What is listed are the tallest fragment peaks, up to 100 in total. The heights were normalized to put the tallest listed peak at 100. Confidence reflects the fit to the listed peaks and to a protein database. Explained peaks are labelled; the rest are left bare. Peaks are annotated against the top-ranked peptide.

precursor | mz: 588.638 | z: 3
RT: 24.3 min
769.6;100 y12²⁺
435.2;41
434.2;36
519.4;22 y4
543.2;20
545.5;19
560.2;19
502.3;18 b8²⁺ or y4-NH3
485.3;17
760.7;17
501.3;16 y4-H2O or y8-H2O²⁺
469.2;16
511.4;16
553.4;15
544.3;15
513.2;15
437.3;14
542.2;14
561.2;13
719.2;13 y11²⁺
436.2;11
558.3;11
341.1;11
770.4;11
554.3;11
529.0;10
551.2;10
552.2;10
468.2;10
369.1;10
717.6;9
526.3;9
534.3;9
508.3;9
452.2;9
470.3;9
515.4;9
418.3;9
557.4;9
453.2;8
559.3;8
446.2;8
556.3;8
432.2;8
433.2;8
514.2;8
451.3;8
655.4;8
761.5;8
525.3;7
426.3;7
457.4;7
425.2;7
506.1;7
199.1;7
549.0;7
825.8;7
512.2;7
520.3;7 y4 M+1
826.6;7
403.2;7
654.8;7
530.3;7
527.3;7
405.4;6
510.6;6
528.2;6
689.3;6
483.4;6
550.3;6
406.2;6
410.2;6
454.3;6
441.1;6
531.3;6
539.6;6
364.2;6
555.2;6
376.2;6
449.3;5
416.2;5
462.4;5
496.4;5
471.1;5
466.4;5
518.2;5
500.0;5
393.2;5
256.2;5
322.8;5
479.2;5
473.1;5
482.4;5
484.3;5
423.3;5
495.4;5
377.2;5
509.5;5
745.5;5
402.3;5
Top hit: LITKC[Carbamidomethyl]EEENQPFKK (0.99)
Modifications: carbamidomethylation on C5; Elemental formula: C77H126N20O25S; Calculated mass: 1762.8924 Da; Explained intensity: 17%; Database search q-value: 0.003

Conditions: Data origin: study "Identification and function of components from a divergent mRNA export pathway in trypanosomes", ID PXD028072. The sample was taken from Trypanosoma cruzi Dm28c. Conditions of this sample: strain: Dm28c; genotype: wild type. Enzyme used for proteolysis: trypsin. Spectra were acquired on LTQ Orbitrap XL ETD. Fragment m/z values are accurate only to about 0.5.